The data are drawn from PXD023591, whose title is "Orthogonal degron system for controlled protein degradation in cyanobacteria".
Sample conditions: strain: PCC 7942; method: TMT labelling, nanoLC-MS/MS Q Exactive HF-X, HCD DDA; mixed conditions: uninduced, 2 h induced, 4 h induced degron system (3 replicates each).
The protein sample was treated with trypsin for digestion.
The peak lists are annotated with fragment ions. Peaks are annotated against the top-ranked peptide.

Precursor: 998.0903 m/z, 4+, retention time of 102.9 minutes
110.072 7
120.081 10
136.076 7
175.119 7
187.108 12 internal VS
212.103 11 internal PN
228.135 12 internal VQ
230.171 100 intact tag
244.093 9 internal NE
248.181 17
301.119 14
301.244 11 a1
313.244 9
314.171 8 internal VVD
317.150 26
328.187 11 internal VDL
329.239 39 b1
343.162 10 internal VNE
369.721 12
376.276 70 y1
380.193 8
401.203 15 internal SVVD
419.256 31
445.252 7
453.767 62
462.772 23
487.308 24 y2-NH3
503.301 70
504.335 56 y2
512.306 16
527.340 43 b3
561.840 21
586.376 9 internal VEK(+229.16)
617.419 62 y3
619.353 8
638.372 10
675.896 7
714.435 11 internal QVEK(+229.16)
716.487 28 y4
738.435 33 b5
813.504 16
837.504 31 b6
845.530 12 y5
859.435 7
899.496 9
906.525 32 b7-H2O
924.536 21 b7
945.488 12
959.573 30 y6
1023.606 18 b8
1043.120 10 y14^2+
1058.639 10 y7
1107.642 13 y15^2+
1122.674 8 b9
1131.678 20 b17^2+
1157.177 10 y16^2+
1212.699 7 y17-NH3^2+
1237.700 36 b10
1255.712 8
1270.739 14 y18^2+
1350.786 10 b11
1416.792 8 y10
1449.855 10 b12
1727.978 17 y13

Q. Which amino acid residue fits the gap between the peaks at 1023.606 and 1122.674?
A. Here the gap is 99.068, a match for valine (V) with its residue mass of 99.068.

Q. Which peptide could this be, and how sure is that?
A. (+229.16)-VPTPNVSVVDLVVQVEK(+229.16)PTITEQVNEVLQK(+229.16) - 0.99